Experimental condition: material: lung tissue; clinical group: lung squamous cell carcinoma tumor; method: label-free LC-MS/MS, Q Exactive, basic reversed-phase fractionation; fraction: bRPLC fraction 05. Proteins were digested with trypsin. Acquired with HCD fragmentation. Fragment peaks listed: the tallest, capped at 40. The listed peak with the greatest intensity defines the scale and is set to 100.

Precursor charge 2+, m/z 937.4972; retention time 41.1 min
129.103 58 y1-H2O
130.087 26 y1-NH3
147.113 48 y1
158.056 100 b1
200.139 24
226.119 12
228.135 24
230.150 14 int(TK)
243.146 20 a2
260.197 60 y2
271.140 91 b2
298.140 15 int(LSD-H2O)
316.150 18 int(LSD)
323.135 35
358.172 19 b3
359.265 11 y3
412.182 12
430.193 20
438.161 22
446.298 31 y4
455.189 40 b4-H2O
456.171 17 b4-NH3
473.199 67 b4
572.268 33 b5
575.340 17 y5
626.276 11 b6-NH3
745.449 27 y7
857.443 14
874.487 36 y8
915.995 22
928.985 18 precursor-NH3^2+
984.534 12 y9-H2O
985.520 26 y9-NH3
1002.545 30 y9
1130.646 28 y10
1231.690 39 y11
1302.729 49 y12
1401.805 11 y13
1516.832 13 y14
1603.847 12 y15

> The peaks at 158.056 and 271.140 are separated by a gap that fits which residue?
Observed difference: 113.084. Matching residue: leucine or isoleucine (L/I). Residue mass: 113.084.

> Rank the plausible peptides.
[Carbamyl]-NLSDVATKQEGLESVLK
Estimated confidence: firm, 99%
Not ruled out: -